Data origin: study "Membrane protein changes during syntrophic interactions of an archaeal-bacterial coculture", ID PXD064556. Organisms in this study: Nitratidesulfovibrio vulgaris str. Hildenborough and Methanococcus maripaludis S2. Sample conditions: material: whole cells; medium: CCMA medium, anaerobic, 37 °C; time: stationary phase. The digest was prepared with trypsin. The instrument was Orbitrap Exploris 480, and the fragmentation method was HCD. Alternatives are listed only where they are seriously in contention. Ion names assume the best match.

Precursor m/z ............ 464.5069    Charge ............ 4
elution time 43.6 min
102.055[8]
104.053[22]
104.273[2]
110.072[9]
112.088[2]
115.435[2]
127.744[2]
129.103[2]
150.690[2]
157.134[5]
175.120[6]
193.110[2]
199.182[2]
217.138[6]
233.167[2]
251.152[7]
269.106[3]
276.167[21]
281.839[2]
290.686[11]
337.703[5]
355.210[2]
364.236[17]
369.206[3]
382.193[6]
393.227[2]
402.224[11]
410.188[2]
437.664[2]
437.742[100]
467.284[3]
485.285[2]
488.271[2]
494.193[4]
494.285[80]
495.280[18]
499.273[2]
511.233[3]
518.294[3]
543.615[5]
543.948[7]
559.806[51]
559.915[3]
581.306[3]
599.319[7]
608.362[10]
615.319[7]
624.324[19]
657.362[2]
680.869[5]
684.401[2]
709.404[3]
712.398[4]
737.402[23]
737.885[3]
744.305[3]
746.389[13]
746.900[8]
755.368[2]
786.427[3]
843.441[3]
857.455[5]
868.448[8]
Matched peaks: [(102.055, "immonium E"), (104.053, "immonium M"), (110.072, "immonium H"), (112.088, "immonium R-NH3"), (175.120, "y1"), (199.182, "a2"), (251.152, "int LH"), (269.106, "int HM"), (276.167, "y2"), (337.703, "y5^2"), (364.236, "b3"), (369.206, "b6^2"), (382.193, "int LHM"), (402.224, "y6^2"), (437.742, "y7^2"), (467.284, "a4"), (494.285, "y8^2"), (495.280, "b4"), (511.233, "int HMLE"), (518.294, "y4"), (543.615, "y13^3"), (543.948, "y13^3 13C"), (559.806, "y9^2"), (581.306, "y14^3"), (608.362, "b5"), (615.319, "y10-H2O^2"), (624.324, "y10^2"), (680.869, "y11^2"), (709.404, "a6"), (737.402, "b6"), (746.389, "y12^2"), (857.455, "y7-NH3"), (868.448, "b7")]
Likeliest peptide: LLHMLEMLAERLETR (confident, 99%)
Mods: none; Monoisotopic mass: 1853.9856 Da; Bonds covered: 13 of 14; From protein: Tetratricopeptide repeat protein (DVU_1843, Q72AZ7); Position in protein: 300-314; Species: Nitratidesulfovibrio vulgaris